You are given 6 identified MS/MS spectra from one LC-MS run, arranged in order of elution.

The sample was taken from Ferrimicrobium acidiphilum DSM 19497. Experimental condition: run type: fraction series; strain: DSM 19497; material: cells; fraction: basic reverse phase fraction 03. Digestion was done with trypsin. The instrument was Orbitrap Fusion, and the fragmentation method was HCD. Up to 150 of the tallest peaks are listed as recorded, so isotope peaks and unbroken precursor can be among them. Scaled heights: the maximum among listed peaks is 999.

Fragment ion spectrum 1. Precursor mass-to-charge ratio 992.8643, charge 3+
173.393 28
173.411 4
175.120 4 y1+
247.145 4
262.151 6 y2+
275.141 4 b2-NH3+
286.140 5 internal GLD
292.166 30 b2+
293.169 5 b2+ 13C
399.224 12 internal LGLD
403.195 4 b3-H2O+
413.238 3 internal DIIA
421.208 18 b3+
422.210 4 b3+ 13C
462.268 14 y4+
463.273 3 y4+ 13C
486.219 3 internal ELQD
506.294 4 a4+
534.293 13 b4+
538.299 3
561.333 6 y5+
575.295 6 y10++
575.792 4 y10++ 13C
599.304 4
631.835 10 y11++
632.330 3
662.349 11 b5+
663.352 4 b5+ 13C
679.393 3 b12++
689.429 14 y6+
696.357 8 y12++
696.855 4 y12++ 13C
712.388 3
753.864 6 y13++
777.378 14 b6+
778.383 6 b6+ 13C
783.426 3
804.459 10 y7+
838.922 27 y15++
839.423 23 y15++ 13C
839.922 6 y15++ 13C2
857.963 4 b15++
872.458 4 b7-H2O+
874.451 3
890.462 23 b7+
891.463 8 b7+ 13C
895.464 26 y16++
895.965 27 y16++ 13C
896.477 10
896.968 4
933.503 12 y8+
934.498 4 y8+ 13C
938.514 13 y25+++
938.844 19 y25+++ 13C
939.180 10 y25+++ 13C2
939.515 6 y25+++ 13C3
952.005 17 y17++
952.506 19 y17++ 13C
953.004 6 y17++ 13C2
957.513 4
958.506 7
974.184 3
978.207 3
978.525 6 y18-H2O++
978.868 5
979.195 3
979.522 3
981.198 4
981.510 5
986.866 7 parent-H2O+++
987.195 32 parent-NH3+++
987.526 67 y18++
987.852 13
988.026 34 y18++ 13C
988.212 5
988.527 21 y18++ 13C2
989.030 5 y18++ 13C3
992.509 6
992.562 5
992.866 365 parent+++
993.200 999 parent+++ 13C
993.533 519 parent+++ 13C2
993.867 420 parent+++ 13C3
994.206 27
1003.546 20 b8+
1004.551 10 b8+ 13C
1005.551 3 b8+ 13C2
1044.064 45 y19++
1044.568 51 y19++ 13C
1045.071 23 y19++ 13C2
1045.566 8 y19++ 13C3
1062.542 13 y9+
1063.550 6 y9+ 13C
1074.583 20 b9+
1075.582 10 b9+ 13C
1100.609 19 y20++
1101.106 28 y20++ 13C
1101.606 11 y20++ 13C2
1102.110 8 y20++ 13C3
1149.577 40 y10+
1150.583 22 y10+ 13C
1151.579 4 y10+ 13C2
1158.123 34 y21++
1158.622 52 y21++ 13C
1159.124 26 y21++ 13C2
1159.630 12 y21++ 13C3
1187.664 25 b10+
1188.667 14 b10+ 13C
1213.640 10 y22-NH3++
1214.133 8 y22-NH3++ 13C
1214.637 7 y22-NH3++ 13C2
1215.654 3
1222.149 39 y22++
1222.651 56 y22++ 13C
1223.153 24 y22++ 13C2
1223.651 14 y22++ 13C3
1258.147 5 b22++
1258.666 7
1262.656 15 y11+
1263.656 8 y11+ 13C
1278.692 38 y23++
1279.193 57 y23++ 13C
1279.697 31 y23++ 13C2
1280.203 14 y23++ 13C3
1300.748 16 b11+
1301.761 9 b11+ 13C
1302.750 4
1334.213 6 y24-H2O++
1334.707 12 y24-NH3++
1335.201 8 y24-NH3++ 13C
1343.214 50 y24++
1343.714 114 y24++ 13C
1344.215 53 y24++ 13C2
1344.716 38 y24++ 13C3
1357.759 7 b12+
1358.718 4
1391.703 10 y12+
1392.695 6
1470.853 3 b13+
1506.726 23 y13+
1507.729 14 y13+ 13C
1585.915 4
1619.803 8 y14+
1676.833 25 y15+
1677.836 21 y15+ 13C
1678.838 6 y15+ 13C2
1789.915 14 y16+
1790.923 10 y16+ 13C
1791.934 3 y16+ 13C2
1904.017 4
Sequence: YKELQDIIAILGLDELSEEDKVTVSR
Estimated confidence: 0.99
Protein: ATP synthase subunit beta (atpD1, A0A0D8FYN2)
Taxon: Ferrimicrobium acidiphilum
Precursor neutral mass: 2975.571 Da

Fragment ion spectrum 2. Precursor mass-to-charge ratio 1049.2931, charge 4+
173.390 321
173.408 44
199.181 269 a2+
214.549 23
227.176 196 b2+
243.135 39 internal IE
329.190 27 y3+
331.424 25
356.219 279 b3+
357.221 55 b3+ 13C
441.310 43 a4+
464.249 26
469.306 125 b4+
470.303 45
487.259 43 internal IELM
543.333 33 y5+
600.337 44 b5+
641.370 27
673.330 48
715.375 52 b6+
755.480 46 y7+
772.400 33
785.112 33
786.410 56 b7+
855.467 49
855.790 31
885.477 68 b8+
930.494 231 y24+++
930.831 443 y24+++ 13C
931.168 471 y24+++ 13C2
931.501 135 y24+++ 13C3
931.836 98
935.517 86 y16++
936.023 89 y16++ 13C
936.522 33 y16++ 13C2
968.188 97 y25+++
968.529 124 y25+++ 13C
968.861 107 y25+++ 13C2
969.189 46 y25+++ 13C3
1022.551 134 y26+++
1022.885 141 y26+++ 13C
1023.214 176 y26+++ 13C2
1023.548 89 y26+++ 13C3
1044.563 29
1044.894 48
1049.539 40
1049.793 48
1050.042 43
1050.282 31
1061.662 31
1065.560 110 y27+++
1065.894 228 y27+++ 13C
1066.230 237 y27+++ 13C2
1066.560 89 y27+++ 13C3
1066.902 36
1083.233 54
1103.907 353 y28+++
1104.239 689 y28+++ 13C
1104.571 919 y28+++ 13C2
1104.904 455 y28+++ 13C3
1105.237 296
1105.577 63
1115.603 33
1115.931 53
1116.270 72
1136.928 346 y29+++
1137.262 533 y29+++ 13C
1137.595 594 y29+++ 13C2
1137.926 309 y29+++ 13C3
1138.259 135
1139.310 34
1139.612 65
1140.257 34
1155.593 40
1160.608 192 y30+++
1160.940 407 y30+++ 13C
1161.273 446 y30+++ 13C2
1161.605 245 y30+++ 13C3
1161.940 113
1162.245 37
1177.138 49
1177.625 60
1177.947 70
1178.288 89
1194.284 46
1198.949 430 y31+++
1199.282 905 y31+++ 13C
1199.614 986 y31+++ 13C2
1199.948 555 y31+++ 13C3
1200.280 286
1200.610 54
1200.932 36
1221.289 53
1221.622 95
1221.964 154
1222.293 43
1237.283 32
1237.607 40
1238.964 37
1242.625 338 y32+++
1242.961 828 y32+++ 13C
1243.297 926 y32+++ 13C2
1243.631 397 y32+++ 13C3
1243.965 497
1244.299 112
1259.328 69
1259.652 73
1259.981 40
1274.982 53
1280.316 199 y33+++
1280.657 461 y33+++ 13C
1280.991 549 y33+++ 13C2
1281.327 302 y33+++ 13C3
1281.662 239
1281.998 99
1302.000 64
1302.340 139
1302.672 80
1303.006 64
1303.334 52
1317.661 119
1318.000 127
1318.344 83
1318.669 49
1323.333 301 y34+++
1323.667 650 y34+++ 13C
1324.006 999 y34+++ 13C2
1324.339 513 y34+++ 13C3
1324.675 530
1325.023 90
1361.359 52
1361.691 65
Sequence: IIELMDAVDEYIPEPDRPLDRPFLM(ox)PIEDVLTIPGR
Estimated confidence: 0.90
Protein: Elongation factor Tu (tuf, A0A0D8FWX0)
Taxon: Ferrimicrobium acidiphilum
Precursor neutral mass: 4193.143 Da

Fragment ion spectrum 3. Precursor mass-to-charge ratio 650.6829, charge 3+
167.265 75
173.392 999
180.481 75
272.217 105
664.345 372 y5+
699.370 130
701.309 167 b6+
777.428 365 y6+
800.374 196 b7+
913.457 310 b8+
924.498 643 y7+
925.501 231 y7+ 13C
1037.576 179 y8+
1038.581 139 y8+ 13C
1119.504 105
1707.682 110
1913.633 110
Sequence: DVKDQDVLLFIDNIFR
Estimated confidence: 0.90
Protein: ATP synthase subunit beta (atpD1, A0A0D8FYN2)
Taxon: Ferrimicrobium acidiphilum
Precursor neutral mass: 1949.027 Da

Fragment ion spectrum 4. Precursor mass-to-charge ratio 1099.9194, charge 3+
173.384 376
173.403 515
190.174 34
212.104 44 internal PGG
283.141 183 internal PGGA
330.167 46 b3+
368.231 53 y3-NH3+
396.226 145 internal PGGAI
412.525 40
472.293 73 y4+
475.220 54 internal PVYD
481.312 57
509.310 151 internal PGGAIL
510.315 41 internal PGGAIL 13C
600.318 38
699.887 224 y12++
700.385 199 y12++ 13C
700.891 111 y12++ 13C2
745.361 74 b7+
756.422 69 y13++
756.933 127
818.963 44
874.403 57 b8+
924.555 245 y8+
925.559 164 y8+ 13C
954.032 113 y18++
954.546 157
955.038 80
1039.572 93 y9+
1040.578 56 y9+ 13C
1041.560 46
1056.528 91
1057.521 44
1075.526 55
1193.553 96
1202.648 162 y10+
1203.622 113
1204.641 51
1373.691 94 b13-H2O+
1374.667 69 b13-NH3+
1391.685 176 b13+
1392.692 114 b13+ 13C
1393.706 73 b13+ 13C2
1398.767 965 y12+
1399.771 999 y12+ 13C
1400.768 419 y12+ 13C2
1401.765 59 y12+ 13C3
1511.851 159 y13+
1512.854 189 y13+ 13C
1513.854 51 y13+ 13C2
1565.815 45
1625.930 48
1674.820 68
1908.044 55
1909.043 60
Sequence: SLEMQGVETVFGLPGGAILPVYDPLLESPIR
Estimated confidence: 0.90
Protein: Acetolactate synthase (ilvB1, A0A0D8FW45)
Taxon: Ferrimicrobium acidiphilum
Precursor neutral mass: 3296.736 Da

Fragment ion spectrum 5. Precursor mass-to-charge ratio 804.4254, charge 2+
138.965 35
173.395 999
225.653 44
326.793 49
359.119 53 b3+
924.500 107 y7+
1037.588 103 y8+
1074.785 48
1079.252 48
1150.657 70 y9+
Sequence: DQDVLLFIDNIFR
Estimated confidence: 0.90
Protein: ATP synthase subunit beta (atpD1, A0A0D8FYN2)
Taxon: Ferrimicrobium acidiphilum
Precursor neutral mass: 1606.836 Da

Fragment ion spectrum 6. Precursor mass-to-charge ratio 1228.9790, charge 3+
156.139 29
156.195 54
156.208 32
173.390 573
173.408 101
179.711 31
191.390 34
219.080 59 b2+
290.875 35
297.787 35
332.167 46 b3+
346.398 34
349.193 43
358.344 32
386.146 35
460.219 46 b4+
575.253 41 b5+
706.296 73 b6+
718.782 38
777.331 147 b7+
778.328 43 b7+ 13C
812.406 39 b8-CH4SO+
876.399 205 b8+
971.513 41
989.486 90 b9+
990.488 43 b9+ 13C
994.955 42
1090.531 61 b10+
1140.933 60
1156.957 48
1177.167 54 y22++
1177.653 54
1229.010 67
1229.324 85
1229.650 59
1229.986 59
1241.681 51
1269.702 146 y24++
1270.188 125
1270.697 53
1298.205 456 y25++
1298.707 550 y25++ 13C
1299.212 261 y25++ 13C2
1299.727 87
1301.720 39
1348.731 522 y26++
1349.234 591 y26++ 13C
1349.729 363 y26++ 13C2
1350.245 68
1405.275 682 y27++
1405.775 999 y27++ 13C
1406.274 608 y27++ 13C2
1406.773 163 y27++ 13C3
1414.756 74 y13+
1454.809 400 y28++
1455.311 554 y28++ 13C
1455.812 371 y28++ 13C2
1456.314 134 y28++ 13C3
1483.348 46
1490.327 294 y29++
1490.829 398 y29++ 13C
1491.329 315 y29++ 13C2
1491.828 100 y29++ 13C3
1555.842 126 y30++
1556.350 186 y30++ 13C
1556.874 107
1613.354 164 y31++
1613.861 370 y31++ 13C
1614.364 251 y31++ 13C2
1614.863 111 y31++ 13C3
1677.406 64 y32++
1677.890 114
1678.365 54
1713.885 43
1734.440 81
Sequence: AM(ox)LQDMAVLTGGQVIAEEVGLKLENATLDLLGEAR
Estimated confidence: 0.90
Protein: Chaperonin GroEL (groEL2, A0A0D8FX83)
Taxon: Ferrimicrobium acidiphilum
Precursor neutral mass: 3683.915 Da